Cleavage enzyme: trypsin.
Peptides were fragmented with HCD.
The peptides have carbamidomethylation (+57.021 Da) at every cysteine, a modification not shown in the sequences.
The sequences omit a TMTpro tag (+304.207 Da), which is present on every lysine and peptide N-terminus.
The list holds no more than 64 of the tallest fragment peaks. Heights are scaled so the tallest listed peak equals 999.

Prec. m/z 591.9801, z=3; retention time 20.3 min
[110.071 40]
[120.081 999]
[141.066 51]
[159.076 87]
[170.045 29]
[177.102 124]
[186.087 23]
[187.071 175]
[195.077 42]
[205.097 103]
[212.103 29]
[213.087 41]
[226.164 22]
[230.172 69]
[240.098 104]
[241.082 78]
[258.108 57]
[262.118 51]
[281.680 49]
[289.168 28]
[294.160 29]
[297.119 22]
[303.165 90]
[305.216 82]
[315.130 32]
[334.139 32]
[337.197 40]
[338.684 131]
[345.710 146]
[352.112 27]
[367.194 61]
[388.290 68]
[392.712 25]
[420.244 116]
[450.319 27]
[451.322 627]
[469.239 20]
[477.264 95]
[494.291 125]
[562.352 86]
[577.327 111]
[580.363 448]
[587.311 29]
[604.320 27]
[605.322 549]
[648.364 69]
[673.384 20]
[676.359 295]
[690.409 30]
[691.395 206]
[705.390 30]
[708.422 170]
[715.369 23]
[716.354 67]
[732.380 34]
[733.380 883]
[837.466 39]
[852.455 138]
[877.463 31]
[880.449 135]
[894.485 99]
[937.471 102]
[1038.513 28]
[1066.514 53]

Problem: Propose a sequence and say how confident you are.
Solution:
- DGQAGFGEQEK (99%)

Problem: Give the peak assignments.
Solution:
120.081	imm(F)
159.076	int GE-CO
177.102	int GF-CO
186.087	int GQ
187.071	int GE
205.097	int GF
226.164	y_1(2+)
240.098	int EQ-H2O
258.108	int EQ
262.118	int GFG
281.680	y_2-H2O(2+)
297.119	int GEQ-H2O
305.216	cleaved tag
315.130	int GEQ
334.139	int FGE
345.710	y_3-H2O(2+)
420.244	b_1
451.322	y_1
477.264	b_2
562.352	y_2-H2O
577.327	a_3
580.363	y_2
587.311	b_3-H2O
605.322	b_3
648.364	a_4
676.359	b_4
690.409	y_3-H2O
691.395	y_3-NH3
705.390	a_5
708.422	y_3
715.369	b_5-H2O
716.354	b_5-NH3
733.380	b_5
837.466	y_4
852.455	a_6
877.463	y_5-NH3
880.449	b_6
894.485	y_5
937.471	b_7
1038.513	a_8
1066.514	b_8

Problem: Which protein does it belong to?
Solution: Protein unc-13 homolog B (UNC13B, O14795), residues 305 to 315.

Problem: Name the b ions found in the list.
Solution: b1, b2, b3, b4, b5, b6, b7 and b8.

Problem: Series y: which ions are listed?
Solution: y1, y2, y3, y4 and y5.